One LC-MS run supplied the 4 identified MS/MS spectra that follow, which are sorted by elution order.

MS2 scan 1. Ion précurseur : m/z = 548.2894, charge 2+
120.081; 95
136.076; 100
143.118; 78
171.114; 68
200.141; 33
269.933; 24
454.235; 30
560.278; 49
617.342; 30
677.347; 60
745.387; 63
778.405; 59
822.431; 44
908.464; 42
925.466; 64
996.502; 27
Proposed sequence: VAFTGSTEVGK, probability 90%
Explained intensity: 49%
Backbone bonds with an ion: 3 of 10
Neutral mass: 1094.564 Da
Explained peaks:
120.081; 95 "imm(F)"
136.076; 100 "unknown"
143.118; 78 "a2"
171.114; 68 "b2"
200.141; 33 "unknown"
269.933; 24 "unknown"
454.235; 30 "y9-H2O(2+)"
560.278; 49 "unknown"
617.342; 30 "unknown"
677.347; 60 "y7"
745.387; 63 "unknown"
778.405; 59 "unknown"
822.431; 44 "unknown"
908.464; 42 "unknown"
925.466; 64 "y9"
996.502; 27 "y10"

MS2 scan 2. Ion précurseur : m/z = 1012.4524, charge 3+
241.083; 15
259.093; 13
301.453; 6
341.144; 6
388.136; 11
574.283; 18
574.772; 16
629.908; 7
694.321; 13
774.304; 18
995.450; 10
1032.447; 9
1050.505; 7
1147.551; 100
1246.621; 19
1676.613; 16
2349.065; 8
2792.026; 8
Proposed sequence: EKEEEQEEEEEEEIVPENLTTEESK, probability 90%
Explained intensity: 79%
Backbone bonds with an ion: 6 of 24
Neutral mass: 3034.335 Da
Explained peaks:
241.083; 15 "internal EE-H2O"
259.093; 13 "internal EE"
301.453; 6 "unknown"
341.144; 6 "internal PEN"
388.136; 11 "internal EEE"
574.283; 18 "y10(2+)"
574.772; 16 "unknown"
629.908; 7 "unknown"
694.321; 13 "y6"
774.304; 18 "b12(2+)"
995.450; 10 "unknown"
1032.447; 9 "unknown"
1050.505; 7 "y9"
1147.551; 100 "y10"
1246.621; 19 "y11"
1676.613; 16 "b13"
2349.065; 8 "unknown"
2792.026; 8 "unknown"

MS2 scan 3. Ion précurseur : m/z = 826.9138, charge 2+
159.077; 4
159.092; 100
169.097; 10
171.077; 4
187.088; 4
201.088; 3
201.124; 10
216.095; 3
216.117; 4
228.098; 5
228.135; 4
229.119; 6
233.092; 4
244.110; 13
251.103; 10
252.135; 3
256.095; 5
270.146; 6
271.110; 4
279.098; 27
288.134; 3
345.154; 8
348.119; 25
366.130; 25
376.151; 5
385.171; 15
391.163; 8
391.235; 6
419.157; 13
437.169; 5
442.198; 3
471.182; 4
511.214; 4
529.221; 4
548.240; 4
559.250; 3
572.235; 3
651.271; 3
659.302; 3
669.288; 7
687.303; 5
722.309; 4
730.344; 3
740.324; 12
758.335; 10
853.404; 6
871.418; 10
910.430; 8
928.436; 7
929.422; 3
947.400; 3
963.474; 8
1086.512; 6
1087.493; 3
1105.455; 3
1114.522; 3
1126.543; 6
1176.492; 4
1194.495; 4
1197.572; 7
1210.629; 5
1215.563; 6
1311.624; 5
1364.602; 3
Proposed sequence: EVLNAYTELNDPFK, probability 90%
Explained intensity: 9%
Backbone bonds with an ion: 6 of 13
Neutral mass: 1651.813 Da
Explained peaks:
159.077; 4 "unknown"
159.092; 100 "unknown"
169.097; 10 "unknown"
171.077; 4 "unknown"
187.088; 4 "unknown"
201.088; 3 "unknown"
201.124; 10 "a2"
216.095; 3 "unknown"
216.117; 4 "unknown"
228.098; 5 "unknown"
228.135; 4 "unknown"
229.119; 6 "b2"
233.092; 4 "unknown"
244.110; 13 "unknown"
251.103; 10 "unknown"
252.135; 3 "unknown"
256.095; 5 "unknown"
270.146; 6 "unknown"
271.110; 4 "unknown"
279.098; 27 "unknown"
288.134; 3 "unknown"
345.154; 8 "unknown"
348.119; 25 "unknown"
366.130; 25 "unknown"
376.151; 5 "unknown"
385.171; 15 "unknown"
391.163; 8 "unknown"
391.235; 6 "y3"
419.157; 13 "unknown"
437.169; 5 "unknown"
442.198; 3 "unknown"
471.182; 4 "unknown"
511.214; 4 "unknown"
529.221; 4 "unknown"
548.240; 4 "unknown"
559.250; 3 "unknown"
572.235; 3 "unknown"
651.271; 3 "unknown"
659.302; 3 "unknown"
669.288; 7 "unknown"
687.303; 5 "unknown"
722.309; 4 "unknown"
730.344; 3 "unknown"
740.324; 12 "unknown"
758.335; 10 "unknown"
853.404; 6 "unknown"
871.418; 10 "unknown"
910.430; 8 "unknown"
928.436; 7 "unknown"
929.422; 3 "unknown"
947.400; 3 "unknown"
963.474; 8 "y8"
1086.512; 6 "unknown"
1087.493; 3 "unknown"
1105.455; 3 "unknown"
1114.522; 3 "unknown"
1126.543; 6 "y9"
1176.492; 4 "unknown"
1194.495; 4 "unknown"
1197.572; 7 "y10"
1210.629; 5 "unknown"
1215.563; 6 "unknown"
1311.624; 5 "y11"
1364.602; 3 "unknown"

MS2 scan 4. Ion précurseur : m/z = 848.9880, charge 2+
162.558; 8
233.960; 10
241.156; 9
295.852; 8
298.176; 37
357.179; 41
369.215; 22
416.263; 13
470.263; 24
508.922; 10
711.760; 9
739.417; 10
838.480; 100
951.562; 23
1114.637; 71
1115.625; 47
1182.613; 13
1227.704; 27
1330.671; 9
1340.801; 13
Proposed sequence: LDQLIYIPLPDLGAR, probability 90%
Explained intensity: 62%
Backbone bonds with an ion: 6 of 14
Neutral mass: 1695.961 Da
Explained peaks:
162.558; 8 "unknown"
233.960; 10 "unknown"
241.156; 9 "unknown"
295.852; 8 "unknown"
298.176; 37 "unknown"
357.179; 41 "b3"
369.215; 22 "unknown"
416.263; 13 "y4"
470.263; 24 "b4"
508.922; 10 "unknown"
711.760; 9 "unknown"
739.417; 10 "unknown"
838.480; 100 "y8"
951.562; 23 "y9"
1114.637; 71 "y10"
1115.625; 47 "unknown"
1182.613; 13 "unknown"
1227.704; 27 "y11"
1330.671; 9 "unknown"
1340.801; 13 "y12"

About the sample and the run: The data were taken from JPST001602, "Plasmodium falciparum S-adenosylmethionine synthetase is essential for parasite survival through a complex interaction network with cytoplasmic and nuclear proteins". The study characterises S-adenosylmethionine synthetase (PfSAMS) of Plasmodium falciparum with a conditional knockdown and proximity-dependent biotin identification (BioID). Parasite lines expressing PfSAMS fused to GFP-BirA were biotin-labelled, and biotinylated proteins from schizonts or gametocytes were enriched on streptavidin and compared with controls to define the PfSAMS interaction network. Recorded for this sample: organism: Plasmodium falciparum; strain: NF54; extract: streptavidin pull-down of biotinylated proteins; method: nanoLC-MS/MS Orbitrap Exploris 480 DDA positive mode. Digestion protease: trypsin. These are HCD spectra.